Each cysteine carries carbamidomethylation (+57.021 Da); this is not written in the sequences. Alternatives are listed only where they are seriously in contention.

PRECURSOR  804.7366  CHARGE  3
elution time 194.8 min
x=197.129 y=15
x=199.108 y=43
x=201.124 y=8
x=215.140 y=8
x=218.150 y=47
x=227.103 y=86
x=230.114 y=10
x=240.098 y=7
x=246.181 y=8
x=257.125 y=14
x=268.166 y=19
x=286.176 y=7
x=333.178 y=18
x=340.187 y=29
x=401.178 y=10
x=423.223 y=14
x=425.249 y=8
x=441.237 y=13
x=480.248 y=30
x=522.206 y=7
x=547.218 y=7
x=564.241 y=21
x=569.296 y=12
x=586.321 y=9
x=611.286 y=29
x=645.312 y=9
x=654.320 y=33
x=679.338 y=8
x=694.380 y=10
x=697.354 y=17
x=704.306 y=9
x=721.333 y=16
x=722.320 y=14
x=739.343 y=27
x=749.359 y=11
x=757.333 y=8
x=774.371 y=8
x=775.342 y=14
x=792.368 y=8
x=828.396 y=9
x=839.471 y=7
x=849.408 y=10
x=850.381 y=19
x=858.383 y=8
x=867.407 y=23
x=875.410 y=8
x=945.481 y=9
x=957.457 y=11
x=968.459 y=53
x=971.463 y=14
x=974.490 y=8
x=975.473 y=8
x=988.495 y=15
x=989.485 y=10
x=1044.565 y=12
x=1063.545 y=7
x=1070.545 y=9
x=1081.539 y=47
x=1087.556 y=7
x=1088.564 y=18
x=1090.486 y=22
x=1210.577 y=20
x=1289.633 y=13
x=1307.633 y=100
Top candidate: GSQQYR(cit)ALTVPELTQQMFDAK, probability 98%
Mods: citrullination on R6
Monoisotopic mass: 2411.1791 Da
Mass error: +3.7 ppm
Explained intensity: 78%
Bond coverage: 15 of 20
Order taken from the database: G1-Q3, L8-V10, A20-K21
Fragment matches: 218.150 -> y2; 333.178 -> y3; 480.248 -> y4; 611.286 -> y5; 739.343 -> y6; 867.407 -> y7; 968.459 -> y8; 1081.539 -> y9; 1210.577 -> y10; 1307.633 -> y11; 654.320 -> y11 2+; 1070.545 -> y18 2+; 401.178 -> b4; 564.241 -> b5; 721.333 -> b6; 792.368 -> b7; 201.124 -> y2-NH3; 722.320 -> y6-NH3; 850.381 -> y7-NH3; 1289.633 -> y11-H2O; 645.312 -> y11-H2O 2+; 547.218 -> b5-NH3; 704.306 -> b6-NH3; 775.342 -> b7-NH3; 988.495 -> b9-H2O; 1087.556 -> b10-H2O; 197.129 -> internal VP; 199.108 -> internal PE-CO; 215.140 -> internal LT; 227.103 -> internal PE; 230.114 -> internal TQ; 257.125 -> internal QQ; 268.166 -> internal ALT-H2O; 286.176 -> internal ALT; 340.187 -> internal PEL; 441.237 -> internal PELT; 522.206 -> internal QMFD; 569.296 -> internal PELTQ; 697.354 -> internal PELTQQ

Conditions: The biological source of the sample is Homo sapiens. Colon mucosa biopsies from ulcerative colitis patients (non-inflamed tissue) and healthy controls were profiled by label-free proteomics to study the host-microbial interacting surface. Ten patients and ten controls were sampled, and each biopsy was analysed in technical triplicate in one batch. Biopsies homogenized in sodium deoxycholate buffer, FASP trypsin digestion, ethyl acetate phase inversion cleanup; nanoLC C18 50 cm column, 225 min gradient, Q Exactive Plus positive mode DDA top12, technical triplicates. The sample: material: colon mucosa biopsy (sigmoid); clinical group: ulcerative colitis (non-inflamed tissue); method: nanoLC C18, Q Exactive Plus, positive DDA, label-free. The digestion used trypsin. Ions fragmented via HCD.